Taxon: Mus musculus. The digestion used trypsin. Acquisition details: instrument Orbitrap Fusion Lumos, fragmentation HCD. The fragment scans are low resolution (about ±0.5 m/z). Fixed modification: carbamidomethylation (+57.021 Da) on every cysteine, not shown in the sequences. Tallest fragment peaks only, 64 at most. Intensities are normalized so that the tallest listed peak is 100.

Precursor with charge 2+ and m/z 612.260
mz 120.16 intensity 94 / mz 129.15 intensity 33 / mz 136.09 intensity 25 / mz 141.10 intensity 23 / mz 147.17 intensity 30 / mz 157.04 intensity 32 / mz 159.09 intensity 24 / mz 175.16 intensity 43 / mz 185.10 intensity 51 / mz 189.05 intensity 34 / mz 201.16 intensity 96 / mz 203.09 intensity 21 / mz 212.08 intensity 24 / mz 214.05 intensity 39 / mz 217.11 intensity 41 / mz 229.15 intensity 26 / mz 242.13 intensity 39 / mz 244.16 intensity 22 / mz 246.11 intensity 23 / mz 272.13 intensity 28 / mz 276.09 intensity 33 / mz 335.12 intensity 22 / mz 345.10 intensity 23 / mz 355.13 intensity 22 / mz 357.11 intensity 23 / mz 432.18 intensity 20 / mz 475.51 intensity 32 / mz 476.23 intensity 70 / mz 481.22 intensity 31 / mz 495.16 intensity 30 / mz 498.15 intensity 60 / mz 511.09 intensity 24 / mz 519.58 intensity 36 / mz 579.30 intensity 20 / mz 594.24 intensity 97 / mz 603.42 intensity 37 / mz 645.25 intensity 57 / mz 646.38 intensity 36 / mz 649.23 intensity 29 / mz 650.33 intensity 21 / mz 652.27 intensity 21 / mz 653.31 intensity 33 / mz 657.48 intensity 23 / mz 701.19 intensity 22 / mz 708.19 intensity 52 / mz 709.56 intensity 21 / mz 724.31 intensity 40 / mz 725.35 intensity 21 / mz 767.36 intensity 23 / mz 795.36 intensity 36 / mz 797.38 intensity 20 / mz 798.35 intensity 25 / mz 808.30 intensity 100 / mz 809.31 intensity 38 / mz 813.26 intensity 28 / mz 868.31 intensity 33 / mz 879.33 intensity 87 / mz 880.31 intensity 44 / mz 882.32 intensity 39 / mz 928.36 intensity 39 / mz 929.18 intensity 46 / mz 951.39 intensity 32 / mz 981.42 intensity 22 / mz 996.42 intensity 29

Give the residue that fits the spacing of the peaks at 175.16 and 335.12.
Between the peaks lies a gap of 159.96, matching cysteine (C) with carbamidomethylation, for which the residue mass is 160.03.

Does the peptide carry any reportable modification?
The answer is no.

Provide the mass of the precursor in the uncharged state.
The neutral mass is 1222.505 Da, from (m/z − 1.00728) × 2.

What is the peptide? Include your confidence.
SEQAYFYCR
Posterior probability: 99%

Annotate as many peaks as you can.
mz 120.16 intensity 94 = imm(F) / mz 129.15 intensity 33 = unassigned / mz 136.09 intensity 25 = imm(Y) / mz 141.10 intensity 23 = unassigned / mz 147.17 intensity 30 = unassigned / mz 157.04 intensity 32 = y1-H2O / mz 159.09 intensity 24 = unassigned / mz 175.16 intensity 43 = y1 / mz 185.10 intensity 51 = unassigned / mz 189.05 intensity 34 = a2 / mz 201.16 intensity 96 = unassigned / mz 203.09 intensity 21 = unassigned / mz 212.08 intensity 24 = unassigned / mz 214.05 intensity 39 = unassigned / mz 217.11 intensity 41 = b2 / mz 229.15 intensity 26 = unassigned / mz 242.13 intensity 39 = unassigned / mz 244.16 intensity 22 = unassigned / mz 246.11 intensity 23 = unassigned / mz 272.13 intensity 28 = unassigned / mz 276.09 intensity 33 = unassigned / mz 335.12 intensity 22 = y2 / mz 345.10 intensity 23 = b3 / mz 355.13 intensity 22 = unassigned / mz 357.11 intensity 23 = unassigned / mz 432.18 intensity 20 = unassigned / mz 475.51 intensity 32 = unassigned / mz 476.23 intensity 70 = unassigned / mz 481.22 intensity 31 = unassigned / mz 495.16 intensity 30 = unassigned / mz 498.15 intensity 60 = y3 / mz 511.09 intensity 24 = unassigned / mz 519.58 intensity 36 = unassigned / mz 579.30 intensity 20 = b5 / mz 594.24 intensity 97 = unassigned / mz 603.42 intensity 37 = precursor-H2O^2 / mz 645.25 intensity 57 = y4 / mz 646.38 intensity 36 = unassigned / mz 649.23 intensity 29 = unassigned / mz 650.33 intensity 21 = unassigned / mz 652.27 intensity 21 = unassigned / mz 653.31 intensity 33 = unassigned / mz 657.48 intensity 23 = unassigned / mz 701.19 intensity 22 = unassigned / mz 708.19 intensity 52 = unassigned / mz 709.56 intensity 21 = unassigned / mz 724.31 intensity 40 = unassigned / mz 725.35 intensity 21 = unassigned / mz 767.36 intensity 23 = unassigned / mz 795.36 intensity 36 = unassigned / mz 797.38 intensity 20 = unassigned / mz 798.35 intensity 25 = unassigned / mz 808.30 intensity 100 = y5 / mz 809.31 intensity 38 = y5 13C / mz 813.26 intensity 28 = unassigned / mz 868.31 intensity 33 = unassigned / mz 879.33 intensity 87 = y6 / mz 880.31 intensity 44 = y6 13C / mz 882.32 intensity 39 = unassigned / mz 928.36 intensity 39 = unassigned / mz 929.18 intensity 46 = unassigned / mz 951.39 intensity 32 = unassigned / mz 981.42 intensity 22 = unassigned / mz 996.42 intensity 29 = unassigned